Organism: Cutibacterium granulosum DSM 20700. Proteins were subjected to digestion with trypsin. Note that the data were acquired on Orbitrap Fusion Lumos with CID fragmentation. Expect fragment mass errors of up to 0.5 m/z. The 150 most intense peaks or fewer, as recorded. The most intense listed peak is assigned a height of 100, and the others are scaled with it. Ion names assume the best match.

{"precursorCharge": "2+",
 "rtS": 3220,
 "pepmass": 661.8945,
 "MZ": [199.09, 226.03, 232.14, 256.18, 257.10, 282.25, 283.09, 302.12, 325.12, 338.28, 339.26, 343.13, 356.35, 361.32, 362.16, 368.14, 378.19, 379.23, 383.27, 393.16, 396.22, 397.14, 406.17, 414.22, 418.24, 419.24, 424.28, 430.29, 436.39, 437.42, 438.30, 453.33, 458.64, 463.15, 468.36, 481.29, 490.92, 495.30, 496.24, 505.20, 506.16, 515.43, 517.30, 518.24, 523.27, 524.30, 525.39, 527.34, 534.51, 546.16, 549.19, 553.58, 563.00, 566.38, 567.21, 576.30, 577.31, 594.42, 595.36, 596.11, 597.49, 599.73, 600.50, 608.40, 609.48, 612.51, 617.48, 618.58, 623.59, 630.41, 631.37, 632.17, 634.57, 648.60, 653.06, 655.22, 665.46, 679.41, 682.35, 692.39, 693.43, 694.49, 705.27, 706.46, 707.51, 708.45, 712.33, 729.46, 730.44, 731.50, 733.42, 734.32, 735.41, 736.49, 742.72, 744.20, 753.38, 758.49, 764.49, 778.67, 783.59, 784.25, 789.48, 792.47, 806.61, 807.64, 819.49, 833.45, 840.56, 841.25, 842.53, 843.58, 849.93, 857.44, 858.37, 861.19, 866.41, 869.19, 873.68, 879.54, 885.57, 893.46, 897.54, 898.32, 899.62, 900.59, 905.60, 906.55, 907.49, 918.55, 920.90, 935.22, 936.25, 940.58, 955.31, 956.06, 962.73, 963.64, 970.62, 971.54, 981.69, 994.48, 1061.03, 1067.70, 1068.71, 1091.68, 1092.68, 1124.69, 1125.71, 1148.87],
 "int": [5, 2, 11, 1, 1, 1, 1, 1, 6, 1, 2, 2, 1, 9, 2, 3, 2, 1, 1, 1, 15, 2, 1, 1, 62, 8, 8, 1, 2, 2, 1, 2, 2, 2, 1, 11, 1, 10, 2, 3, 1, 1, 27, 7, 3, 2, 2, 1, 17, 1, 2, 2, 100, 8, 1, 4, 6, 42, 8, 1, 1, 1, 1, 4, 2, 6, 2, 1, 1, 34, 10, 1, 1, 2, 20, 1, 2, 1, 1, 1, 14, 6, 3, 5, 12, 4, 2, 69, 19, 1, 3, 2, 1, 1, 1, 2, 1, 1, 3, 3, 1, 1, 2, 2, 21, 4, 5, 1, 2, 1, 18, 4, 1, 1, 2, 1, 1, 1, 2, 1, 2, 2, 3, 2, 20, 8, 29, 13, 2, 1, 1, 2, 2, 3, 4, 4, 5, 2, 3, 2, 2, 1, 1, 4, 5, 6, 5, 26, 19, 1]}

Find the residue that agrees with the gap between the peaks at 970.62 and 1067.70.
For a gap of 97.08, the match is proline (P), with residue mass 97.05.

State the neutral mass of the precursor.
The expression (m/z − 1.00728) × 2 evaluates to 1321.774 Da.

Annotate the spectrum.
232.14 -> y2 | 361.32 -> y3 | 418.24 -> y4 | 517.30 -> y5 | 630.41 -> y6 | 729.46 -> y7 | 842.53 -> y8 | 899.62 -> y9 | 970.62 -> y10 | 1067.70 -> y11 | 534.51 -> y11++ | 1124.69 -> y12 | 563.00 -> y12++ | 199.09 -> b2 | 424.28 -> b5 | 481.29 -> b6 | 594.42 -> b7 | 693.43 -> b8 | 806.61 -> b9 | 905.60 -> b10 | 962.73 -> b11 | 1091.68 -> b12 | 343.13 -> y3-H2O | 576.30 -> b7-H2O | 396.22 -> a5 | 453.33 -> a6 | 566.38 -> a7 | 653.06 -> precursor-H2O++ | 362.16 -> y3 M+1 | 419.24 -> y4 M+1 | 518.24 -> y5 M+1 | 595.36 -> b7 M+1 | 631.37 -> y6 M+1 | 694.49 -> b8 M+1 | 730.44 -> y7 M+1 | 807.64 -> b9 M+1 | 843.58 -> y8 M+1 | 900.59 -> y9 M+1 | 906.55 -> b10 M+1 | 963.64 -> b11 M+1 | 971.54 -> y10 M+1 | 1092.68 -> b12 M+1 | 1125.71 -> y12 M+1

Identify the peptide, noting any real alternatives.
VVGPAGIVLVGEGR
P(correct): 99%

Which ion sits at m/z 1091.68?
The peak at m/z 1091.68 belongs to b12, i.e. the first 12 residues (VVGPAGIVLVGE), charge 1+.